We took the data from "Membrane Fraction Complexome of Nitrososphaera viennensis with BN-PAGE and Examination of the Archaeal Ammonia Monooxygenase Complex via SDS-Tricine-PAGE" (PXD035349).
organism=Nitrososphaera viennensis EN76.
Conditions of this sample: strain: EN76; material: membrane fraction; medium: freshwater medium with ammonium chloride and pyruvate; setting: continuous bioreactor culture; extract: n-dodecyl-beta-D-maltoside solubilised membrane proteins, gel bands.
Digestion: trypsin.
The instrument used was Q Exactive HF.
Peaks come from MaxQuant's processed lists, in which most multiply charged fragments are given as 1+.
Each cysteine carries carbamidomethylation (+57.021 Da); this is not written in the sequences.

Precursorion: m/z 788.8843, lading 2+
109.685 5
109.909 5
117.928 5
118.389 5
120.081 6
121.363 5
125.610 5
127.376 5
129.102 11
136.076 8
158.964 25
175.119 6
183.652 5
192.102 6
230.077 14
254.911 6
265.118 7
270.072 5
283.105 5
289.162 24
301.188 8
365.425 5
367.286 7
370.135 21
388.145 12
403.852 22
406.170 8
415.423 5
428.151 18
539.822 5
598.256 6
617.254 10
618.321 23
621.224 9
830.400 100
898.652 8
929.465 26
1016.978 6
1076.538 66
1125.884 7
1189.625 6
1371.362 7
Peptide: DNTGIFVPDITDNR
Match probability: 99%
Mass error: +0.7 ppm | Cleavage: one end was not made by the enzyme | Order not shown by the fragments: D1-N2, T3-G4, P8-D9, I10-D12
Ions assigned: 830.400 y7, 1076.538 y9, 929.465 y8, 289.162 y2, 618.321 y5, 370.135 b4-H2O, 230.077 b2, 388.145 b4, 1189.625 y10, 175.119 y1, 120.081 immonium F